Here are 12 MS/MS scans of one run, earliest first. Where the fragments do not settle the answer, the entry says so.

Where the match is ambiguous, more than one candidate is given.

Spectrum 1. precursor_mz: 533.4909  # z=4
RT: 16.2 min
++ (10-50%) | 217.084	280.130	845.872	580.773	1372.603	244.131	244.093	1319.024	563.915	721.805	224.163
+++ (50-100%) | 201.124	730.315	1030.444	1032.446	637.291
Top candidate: ENVTDIDADKGSNNHMNEK
Estimated confidence: 0.60
Ion assignments:
244.093	b2
637.291	y11^2
721.805	y13-NH3^2
730.315	y13^2
1030.444	y9

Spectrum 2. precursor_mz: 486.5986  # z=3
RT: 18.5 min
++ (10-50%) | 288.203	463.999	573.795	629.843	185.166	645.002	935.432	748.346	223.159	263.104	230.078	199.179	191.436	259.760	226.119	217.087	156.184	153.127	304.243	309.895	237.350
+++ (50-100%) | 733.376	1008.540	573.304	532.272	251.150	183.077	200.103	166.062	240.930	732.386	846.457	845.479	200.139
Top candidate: AQIHYIDKDNIK
Estimated confidence: 0.90
Intensity explained: 28%
Ion assignments:
183.077	b2-NH3
200.103	b2
573.304	y9^2
629.843	y10^2
732.386	y6
845.479	y7
1008.540	y8

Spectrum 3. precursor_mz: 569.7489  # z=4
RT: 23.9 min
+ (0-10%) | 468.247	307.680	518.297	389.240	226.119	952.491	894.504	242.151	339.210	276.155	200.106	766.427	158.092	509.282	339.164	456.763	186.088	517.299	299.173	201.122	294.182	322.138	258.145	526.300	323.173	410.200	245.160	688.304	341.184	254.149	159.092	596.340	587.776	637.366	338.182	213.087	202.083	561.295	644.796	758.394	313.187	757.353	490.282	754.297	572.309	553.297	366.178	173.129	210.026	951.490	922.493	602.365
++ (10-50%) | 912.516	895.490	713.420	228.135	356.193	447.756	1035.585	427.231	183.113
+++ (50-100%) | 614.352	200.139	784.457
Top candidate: DLHNC[Carbamidomethyl]NFSNSSDKNDSFFK
Estimated confidence: 0.90
Intensity explained: 3%
Ion assignments:
201.122	a2
294.182	y2
338.182	a3
366.178	b3
587.776	y10^2
644.796	y11^2
688.304	y12^2
754.297	b6
757.353	y6
Likely interfering peptide: NLQAVPQIEK (2+, m/z 570.33): b2 228.135, y2 276.155, b3 356.193, y3 389.240, b4 427.231, y4 517.299, b5 526.300, y5 614.352, y6 713.420, y7 784.457, y8 912.516

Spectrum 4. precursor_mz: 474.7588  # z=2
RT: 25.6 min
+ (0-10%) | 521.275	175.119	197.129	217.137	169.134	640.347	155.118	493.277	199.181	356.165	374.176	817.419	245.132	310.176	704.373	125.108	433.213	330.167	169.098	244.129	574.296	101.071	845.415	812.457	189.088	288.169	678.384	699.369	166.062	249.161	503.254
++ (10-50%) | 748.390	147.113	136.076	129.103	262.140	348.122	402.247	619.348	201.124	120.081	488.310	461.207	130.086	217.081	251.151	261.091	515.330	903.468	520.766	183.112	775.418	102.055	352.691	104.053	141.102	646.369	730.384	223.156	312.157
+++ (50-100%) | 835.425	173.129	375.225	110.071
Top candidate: LSEMILDK
Estimated confidence: 0.99
Intensity explained: 63%
Ion assignments:
102.055	imm. E
104.053	imm. M
129.103	y1-H2O
130.086	y1-NH3
147.113	y1
173.129	a2
183.112	b2-H2O
189.088	internal SE-CO
201.124	b2
217.081	internal SE
217.137	internal MI-CO
244.129	y2-H2O
245.132	internal MI
261.091	internal EM
262.140	y2
310.176	y5^2
312.157	b3-H2O
330.167	b3
348.122	internal SEM
356.165	internal EMI-H2O
374.176	internal EMI
375.225	y3
433.213	a4
461.207	b4
488.310	y4
574.296	b5
619.348	y5
730.384	y6-H2O
748.390	y6
817.419	y7-H2O
835.425	y7

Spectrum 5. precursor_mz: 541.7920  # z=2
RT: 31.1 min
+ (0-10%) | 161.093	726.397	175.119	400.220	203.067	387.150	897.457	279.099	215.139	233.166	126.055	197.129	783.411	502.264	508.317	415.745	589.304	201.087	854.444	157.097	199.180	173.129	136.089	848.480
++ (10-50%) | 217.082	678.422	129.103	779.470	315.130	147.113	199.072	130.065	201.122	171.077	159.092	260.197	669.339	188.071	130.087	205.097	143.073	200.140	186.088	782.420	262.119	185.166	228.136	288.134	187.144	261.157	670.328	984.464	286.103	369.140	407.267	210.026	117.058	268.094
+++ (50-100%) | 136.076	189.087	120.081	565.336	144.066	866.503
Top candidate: DTSTLGTFLK
Estimated confidence: 0.99
Intensity explained: 46%
Ion assignments:
120.081	imm. F
129.103	y1-H2O
130.087	y1-NH3
147.113	y1
187.144	internal TL-CO
189.087	a2
197.129	internal TL-H2O
199.072	b2-H2O
215.139	internal TL
217.082	b2
260.197	y2
286.103	b3-H2O
387.150	b4-H2O
407.267	y3
508.317	y4
565.336	y5
678.422	y6
779.470	y7
866.503	y8

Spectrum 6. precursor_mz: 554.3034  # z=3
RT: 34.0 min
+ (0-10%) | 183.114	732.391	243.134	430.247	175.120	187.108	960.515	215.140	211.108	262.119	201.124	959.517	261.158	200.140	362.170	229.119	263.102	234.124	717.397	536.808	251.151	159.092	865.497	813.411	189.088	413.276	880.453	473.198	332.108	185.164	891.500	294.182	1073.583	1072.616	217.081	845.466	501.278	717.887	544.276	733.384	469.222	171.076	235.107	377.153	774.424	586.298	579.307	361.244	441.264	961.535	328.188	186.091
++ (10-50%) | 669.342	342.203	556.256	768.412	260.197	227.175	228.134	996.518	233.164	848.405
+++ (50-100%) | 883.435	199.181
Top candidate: LNFDVLNINKDDIK
Estimated confidence: 0.90
Intensity explained: 15%
Ion assignments:
200.140	a2
211.108	b2-NH3
228.134	b2
260.197	y2
473.198	b4-NH3
536.808	y9^2
717.397	y12^2
732.391	y6
845.466	y7
959.517	y8
960.515	y8 isotope
1072.616	y9

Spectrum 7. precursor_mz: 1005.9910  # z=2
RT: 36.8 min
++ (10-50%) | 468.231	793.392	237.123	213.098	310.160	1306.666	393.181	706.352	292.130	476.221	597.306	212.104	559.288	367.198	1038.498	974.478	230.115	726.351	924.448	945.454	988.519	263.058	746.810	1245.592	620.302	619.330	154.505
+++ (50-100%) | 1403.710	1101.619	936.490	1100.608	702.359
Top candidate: TYQTNPPC[Carbamidomethyl]IPIDMIYGK
Estimated confidence: 0.90
Intensity explained: 43%
Ion assignments:
237.123	a2
367.198	y3
393.181	b3
468.231	internal PPC[Carbamidomethyl]I
476.221	b4-H2O
702.359	y12^2
726.351	y6
936.490	y8
1306.666	y11
1403.710	y12

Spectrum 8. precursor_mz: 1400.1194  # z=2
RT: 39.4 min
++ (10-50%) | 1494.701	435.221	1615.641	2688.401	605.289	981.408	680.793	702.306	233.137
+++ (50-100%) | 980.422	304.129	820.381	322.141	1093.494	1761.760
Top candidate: SSFIFNNDLFDNYELC[Carbamidomethyl]TNNNTEK
Estimated confidence: 0.90
Intensity explained: 72%
Ion assignments:
304.129	b3-H2O
322.141	b3
435.221	b4
605.289	y5
702.306	y6-NH3
820.381	y7
980.422	y8
1093.494	y9
1761.760	y14

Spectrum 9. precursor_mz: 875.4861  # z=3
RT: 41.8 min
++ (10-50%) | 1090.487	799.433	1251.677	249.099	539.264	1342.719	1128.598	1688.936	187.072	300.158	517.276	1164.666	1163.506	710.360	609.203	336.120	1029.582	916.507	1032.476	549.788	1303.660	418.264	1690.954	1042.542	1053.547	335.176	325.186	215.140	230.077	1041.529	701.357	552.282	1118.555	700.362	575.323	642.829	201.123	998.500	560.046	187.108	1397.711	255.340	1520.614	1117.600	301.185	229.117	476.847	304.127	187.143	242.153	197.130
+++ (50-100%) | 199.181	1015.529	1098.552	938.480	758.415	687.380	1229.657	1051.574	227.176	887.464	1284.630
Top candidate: ILM[Oxidation]GYDVKPINISLIDLEYTAVK
Estimated confidence: 0.90
Intensity explained: 37%
Ion assignments:
199.181	a2
201.123	y4-NH3^2
227.176	b2
325.186	internal PIN
336.120	internal GYD
418.264	y4
517.276	b9^2
687.380	b12^2
710.360	y6
938.480	y8
1015.529	b9-H2O
1051.574	y9
1117.600	y20-NH3^2
1128.598	b10-H2O
1164.666	y10
1251.677	y11
1688.936	y15
Likely interfering peptide: RVEESVVNQGWITLQEAGINLDR (3+, m/z 876.13): b6 700.362, y7 758.415, b7 799.433, y8 887.464, b9 1041.529, b10 1098.552, b11 1284.630, b12 1397.711

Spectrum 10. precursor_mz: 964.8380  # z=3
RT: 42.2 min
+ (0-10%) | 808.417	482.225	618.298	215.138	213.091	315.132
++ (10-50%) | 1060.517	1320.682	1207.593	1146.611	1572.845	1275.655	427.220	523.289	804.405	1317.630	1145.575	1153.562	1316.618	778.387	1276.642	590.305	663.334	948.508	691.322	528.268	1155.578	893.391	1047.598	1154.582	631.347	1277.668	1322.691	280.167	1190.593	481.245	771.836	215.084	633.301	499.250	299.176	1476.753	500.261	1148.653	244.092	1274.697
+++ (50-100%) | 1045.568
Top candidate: YYNIHIANAFLPSIETPGFIQENLK
Estimated confidence: 0.90
Intensity explained: 54%
Ion assignments:
244.092	internal EN
427.220	internal PSIE
523.289	y9^2
528.268	internal PSIET
631.347	y5
691.322	b5
804.405	b6
948.508	y8
1045.568	y9
1060.517	b9
1146.611	y10
1207.593	b10
1274.697	y23-H2O^2
1275.655	y11
1320.682	b11
1572.845	y14

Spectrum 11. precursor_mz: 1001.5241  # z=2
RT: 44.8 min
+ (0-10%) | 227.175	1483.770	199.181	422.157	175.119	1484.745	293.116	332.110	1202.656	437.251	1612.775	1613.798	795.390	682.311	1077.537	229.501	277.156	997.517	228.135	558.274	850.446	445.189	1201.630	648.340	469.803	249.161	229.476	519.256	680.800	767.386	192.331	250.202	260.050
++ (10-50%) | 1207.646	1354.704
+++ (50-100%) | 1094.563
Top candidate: ILYEEFLPFGNIEYVR
Estimated confidence: 0.99
Intensity explained: 75%
Ion assignments:
175.119	y1
199.181	a2
227.175	b2
228.135	internal NI
249.161	internal LY-CO
277.156	internal LY
293.116	internal YE
422.157	internal YEE
437.251	y3
795.390	b6
850.446	y7
997.517	y8
1077.537	y9-NH3
1094.563	y9
1207.646	y10
1354.704	y11
1483.770	y12
1612.775	y13

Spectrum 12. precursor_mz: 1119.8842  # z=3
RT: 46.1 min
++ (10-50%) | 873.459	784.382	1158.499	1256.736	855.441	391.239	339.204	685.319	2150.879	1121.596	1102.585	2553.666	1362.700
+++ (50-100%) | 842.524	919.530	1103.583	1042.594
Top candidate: IDVDQNVMNEQLNQNWC[Carbamidomethyl]TLAEPIQIIMK
Estimated confidence: 0.90
Intensity explained: 52%
Ion assignments:
339.204	internal PIQ
391.239	y3
685.319	b6
784.382	b7
842.524	y7
1042.594	y9
1158.499	b10
1256.736	y11

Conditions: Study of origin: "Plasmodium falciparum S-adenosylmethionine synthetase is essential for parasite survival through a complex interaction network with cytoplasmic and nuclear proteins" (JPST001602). Experimental condition: organism: Plasmodium falciparum; strain: NF54; extract: streptavidin pull-down of biotinylated proteins; method: nanoLC-MS/MS Orbitrap Exploris 480 DDA positive mode. Digest: trypsin. Ions fragmented via HCD.